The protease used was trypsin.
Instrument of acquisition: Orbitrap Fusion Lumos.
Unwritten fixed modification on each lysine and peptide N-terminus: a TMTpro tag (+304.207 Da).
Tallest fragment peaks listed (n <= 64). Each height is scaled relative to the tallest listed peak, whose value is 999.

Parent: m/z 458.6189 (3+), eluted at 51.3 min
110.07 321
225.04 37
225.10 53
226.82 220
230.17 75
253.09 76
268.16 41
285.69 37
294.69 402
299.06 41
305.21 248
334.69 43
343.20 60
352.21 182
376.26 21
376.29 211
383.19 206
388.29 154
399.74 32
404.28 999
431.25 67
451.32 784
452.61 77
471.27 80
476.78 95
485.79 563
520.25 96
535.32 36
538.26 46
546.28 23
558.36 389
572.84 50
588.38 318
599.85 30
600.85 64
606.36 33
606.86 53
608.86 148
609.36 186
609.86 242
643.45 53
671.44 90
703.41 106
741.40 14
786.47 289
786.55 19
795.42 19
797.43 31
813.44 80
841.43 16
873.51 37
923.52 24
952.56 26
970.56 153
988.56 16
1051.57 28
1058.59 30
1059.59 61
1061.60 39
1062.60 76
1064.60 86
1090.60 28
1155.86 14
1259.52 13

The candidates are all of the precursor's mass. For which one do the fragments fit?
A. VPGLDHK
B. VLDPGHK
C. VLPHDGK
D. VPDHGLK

A: VPGLDHK.

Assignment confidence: 99%
Assignments: 110.07 is imm H, 225.10 is int. DH-CO, 253.09 is int. DH, 268.16 is int. PGL, 294.69 is y2^2, 305.21 is whole tag, 343.20 is y3-H2O^2, 352.21 is y3^2, 376.29 is a1, 383.19 is int. PGLD, 399.74 is y4-H2O^2, 404.28 is b1, 451.32 is y1, 452.61 is prec-H2O^3, 476.78 is y6-H2O^2, 485.79 is y6^2, 520.25 is int. PGLDH, 558.36 is b3, 588.38 is y2, 643.45 is a4, 671.44 is b4, 703.41 is y3, 786.47 is b5, 873.51 is y5, 923.52 is b6, 952.56 is y6-H2O, 970.56 is y6